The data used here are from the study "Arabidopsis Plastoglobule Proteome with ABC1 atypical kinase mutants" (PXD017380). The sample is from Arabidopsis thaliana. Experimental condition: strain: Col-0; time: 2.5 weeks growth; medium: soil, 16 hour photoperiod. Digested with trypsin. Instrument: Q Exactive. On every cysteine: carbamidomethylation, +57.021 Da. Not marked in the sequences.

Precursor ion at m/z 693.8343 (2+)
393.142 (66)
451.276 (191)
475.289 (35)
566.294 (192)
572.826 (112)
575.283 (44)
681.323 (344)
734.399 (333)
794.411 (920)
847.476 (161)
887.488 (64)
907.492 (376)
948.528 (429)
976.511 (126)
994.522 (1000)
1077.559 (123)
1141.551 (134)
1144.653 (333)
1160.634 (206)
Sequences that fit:
1. SSAM(ox)SIIDDYLR 99%
Modifications: oxidation on M4
Calculated monoisotopic mass: 1385.6497 Da
Precursor mass error: +3.1 ppm
Intensity explained: 63%
Order not fixed by the main ion series: S1-A3, D9-R12
Fragment matches: 566.29 y4, 681.32 y5, 794.41 y6, 907.49 y7, 994.52 y8, 1141.55 y9, 393.14 b4, 976.51 y8-18, 1077.56 y9-64